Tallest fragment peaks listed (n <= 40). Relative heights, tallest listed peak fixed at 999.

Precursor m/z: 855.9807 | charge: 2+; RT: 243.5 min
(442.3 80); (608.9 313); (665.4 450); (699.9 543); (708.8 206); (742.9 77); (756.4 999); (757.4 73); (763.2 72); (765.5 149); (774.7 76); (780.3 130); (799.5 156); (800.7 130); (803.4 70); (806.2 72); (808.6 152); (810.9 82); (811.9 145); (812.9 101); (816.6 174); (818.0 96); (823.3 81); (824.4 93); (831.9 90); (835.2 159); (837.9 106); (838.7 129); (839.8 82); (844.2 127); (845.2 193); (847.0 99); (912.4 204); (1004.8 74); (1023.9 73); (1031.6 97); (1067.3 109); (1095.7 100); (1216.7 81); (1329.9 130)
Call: [TMT6plex]-IVLGGFSQGGALSLY
Chance of being right: 0.90
Modifications: a TMT 6/10/11-plex tag on the N-terminus; Elemental formula: C77[13C]4H128N17[15N]O22; Error: -5.1 ppm; Explained intensity: 13%; Bonds covered: 6 of 14; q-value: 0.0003; Protein: Acyl-protein thioesterase 2 (Lypla2, Q9QYL8); Location: 116-130; Measured neutral mass: 1709.947 Da; Cleavage: one end was not made by the enzyme; Residues whose order the peaks leave open: I1-V2, L3-F6, G9-A11, S13-Y15
Interpreted peaks:
mz,ion
808.6,y8+
442.3,b2+
816.6,b6+
1031.6,b8+
1216.7,b11+
1329.9,b12+
847.0,parent-H2O++

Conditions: Material from Rattus norvegicus was analysed. Conditions of this sample: strain: Han Wistar (RjHan:WI); time: 12 weeks on diet; diet: CDAA and CSAA animals mixed in one TMT plex. enzyme=trypsin. The mass spectrometer used was Orbitrap Fusion Lumos, with CID as the fragmentation method. Fragment tolerance: 0.5 m/z.